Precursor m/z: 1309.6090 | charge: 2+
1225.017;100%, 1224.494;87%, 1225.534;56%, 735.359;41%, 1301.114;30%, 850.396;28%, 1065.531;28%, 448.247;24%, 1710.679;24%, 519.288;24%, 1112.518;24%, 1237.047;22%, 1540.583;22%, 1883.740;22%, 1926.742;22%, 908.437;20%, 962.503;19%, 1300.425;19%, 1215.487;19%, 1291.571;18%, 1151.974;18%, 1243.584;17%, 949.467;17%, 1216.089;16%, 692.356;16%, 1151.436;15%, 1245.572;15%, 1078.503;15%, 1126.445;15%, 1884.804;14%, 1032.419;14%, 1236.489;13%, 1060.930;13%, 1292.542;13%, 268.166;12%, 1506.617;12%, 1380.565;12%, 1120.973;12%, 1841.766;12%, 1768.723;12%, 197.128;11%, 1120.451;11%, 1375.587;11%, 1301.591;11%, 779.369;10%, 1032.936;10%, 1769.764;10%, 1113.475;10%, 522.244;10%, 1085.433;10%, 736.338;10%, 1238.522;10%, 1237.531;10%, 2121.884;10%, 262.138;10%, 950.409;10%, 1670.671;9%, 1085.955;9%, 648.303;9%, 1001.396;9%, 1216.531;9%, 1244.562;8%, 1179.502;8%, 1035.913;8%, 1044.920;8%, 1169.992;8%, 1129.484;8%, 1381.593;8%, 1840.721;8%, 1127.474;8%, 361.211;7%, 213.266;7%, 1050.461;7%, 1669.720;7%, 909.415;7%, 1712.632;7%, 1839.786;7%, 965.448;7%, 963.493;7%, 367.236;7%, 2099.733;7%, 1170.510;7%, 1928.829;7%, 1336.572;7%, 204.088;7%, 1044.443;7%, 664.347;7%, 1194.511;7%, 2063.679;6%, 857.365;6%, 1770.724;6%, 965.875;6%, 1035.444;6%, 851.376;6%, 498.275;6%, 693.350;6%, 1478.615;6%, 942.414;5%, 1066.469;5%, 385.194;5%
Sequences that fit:
#1 GIPVMGHSEGIC(cam)HMYVDSEASVDK | 99%
Theoretical neutral mass: 2617.1611 Da; Error: +16.2 ppm; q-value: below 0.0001; Protein: Delta-1-pyrroline-5-carboxylate synthase (ALDH18A1, P54886); Protein's organism: Homo sapiens
Annotated peaks:
* 262.138 = y2
* 268.166 = b3
* 361.211 = y3
* 367.236 = b4
* 385.194 = int(PVMG)
* 448.247 = y4
* 498.275 = b5
* 692.356 = b7
* 735.359 = y7
* 850.396 = y8
* 908.437 = b9
* 942.414 = b17^2+
* 965.448 = b10
* 1050.461 = b19^2+
* 1085.955 = b20^2+
* 1112.518 = y10
* 1129.484 = b21^2+
* 1225.534 = y11-18
* 1669.720 = b15
* 1839.786 = y16

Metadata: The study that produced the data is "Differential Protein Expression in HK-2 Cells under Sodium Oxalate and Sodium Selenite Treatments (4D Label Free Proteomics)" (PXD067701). Species: Homo sapiens. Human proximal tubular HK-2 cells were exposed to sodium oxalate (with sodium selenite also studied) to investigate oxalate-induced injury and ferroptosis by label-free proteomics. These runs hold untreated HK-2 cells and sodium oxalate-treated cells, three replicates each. Experimental condition: strain: HK-2; material: cells; treatment: sodium oxalate. The proteins underwent trypsin digestion. The mass spectrometer used was Q Exactive, with HCD as the fragmentation method.